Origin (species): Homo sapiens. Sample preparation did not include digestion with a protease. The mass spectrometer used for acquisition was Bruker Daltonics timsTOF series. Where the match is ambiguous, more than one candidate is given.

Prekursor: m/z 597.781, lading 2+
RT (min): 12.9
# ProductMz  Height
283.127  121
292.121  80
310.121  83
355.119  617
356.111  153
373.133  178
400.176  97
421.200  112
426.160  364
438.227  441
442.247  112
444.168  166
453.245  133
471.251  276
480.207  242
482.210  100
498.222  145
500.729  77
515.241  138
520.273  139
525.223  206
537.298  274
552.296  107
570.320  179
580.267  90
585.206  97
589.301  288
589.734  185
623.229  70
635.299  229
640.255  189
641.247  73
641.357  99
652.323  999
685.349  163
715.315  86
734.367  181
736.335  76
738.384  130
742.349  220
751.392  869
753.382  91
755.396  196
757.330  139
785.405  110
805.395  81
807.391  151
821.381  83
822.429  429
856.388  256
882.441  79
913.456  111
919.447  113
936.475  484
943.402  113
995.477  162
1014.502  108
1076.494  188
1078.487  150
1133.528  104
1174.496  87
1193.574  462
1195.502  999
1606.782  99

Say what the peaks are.
y5 at 652.323; y6 at 751.392; b3-H2O at 355.119; y8 at 936.475; y3 at 438.227; y7 at 822.429; b4-H2O at 426.160; int(DVKQ) at 471.251; y4 at 537.298; y5-NH3 at 635.299; b5-H2O at 525.223; b6-H2O at 640.255; y6-NH3 at 734.367; b3 at 373.133; b4 at 444.168; b9-H2O at 995.477; y4-NH3 at 520.273; b7 at 757.330; y8-NH3 at 919.447; y3-NH3 at 421.200; int(NAVD) at 400.176; y7-NH3 at 805.395

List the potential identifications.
{"EENAVDVKQY": "99%"}

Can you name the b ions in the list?
b3, b4 and b7.